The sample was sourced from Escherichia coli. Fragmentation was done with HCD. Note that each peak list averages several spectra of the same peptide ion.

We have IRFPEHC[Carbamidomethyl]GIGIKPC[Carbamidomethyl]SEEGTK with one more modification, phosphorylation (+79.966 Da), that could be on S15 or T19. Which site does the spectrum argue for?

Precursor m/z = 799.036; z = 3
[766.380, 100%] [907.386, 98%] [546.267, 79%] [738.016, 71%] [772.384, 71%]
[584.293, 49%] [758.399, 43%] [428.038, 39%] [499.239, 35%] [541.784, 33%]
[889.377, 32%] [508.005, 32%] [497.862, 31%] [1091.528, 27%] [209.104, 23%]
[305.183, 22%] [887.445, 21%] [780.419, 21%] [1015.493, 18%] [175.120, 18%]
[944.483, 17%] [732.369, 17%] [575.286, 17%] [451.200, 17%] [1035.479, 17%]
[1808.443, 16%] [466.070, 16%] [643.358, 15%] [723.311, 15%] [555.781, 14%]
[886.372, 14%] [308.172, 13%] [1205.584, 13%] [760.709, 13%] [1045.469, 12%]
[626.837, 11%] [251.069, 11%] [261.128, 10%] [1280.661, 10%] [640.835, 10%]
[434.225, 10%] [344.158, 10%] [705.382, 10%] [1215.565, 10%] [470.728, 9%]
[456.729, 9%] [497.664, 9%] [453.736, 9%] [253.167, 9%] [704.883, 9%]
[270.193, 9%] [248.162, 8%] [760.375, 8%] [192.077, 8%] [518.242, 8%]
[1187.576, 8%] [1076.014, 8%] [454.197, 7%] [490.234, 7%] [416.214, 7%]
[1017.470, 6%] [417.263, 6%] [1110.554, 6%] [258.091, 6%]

Judged by y_2 at 248.162, y_3 at 305.183 and y_4 at 434.225, the fit is to S15 and not to T19. Site = S15; peptide = IRFPEHC[Carbamidomethyl]GIGIKPC[Carbamidomethyl]S[Phospho]EEGTK.

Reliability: 99%
Peak identities:
mz,ion
209.104,y_4-NH3 2+
248.162,y_2
253.167,b_2-NH3
270.193,b_2
305.183,y_3
416.214,y_4-H2O
417.263,b_3
434.225,y_4
470.728,b_7 2+
490.234,b_8-H2O 2+
499.239,b_8 2+
555.781,b_9 2+
575.286,b_10-H2O 2+
584.293,b_10 2+
640.835,b_11 2+
643.358,b_5
704.883,b_12 2+
705.382,b_12 2+ 13C
766.380,prec-H3PO4 3+
780.419,b_6
889.377,y_8-H3PO4
1017.470,y_9-H3PO4
1076.014,b_19-H3PO4 2+
1110.554,b_9
1187.576,y_11-H3PO4
1280.661,b_11